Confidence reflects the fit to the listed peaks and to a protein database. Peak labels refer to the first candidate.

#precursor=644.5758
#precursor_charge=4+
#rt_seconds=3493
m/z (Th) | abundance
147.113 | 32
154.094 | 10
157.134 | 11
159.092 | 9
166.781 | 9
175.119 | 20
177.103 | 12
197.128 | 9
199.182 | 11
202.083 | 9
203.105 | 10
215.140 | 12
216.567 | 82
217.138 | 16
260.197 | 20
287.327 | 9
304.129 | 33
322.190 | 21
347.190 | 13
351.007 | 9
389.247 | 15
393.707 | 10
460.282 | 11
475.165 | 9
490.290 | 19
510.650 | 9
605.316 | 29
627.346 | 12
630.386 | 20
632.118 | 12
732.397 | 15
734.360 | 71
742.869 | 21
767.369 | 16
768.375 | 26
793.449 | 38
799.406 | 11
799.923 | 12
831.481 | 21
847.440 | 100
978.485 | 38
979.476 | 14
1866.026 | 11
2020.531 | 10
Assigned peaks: 147.11 is y1, 159.09 is immonium W, 260.20 is y2, 475.17 is EDTE internal, 490.29 is y4, 605.32 is y5, 734.36 is y6, 742.87 is b12 2+, 799.41 is b13 2+, 847.44 is y7, 978.49 is y8
Ranking: {"KWRVENQENVSNLMIEDTELK": "90%"}
PTMs: none | Theoretical neutral mass: 2574.2748 Da | Share of listed intensity explained: 40% | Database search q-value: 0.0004 | Source protein: Adenylyl cyclase-associated protein 1 (CAP1, Q3SYV4) | Position in protein: 325-345 | Species: Bos taurus | Neutral mass: 2574.274 Da | Order taken from the database: K1-N12, T18-E19

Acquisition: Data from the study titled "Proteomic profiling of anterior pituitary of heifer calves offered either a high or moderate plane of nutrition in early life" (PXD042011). This sample is of Bos taurus origin. Conditions of this sample: material: anterior pituitary; time: 21 weeks of age. Enzyme: trypsin. Run on Q Exactive HF, fragmented with HCD.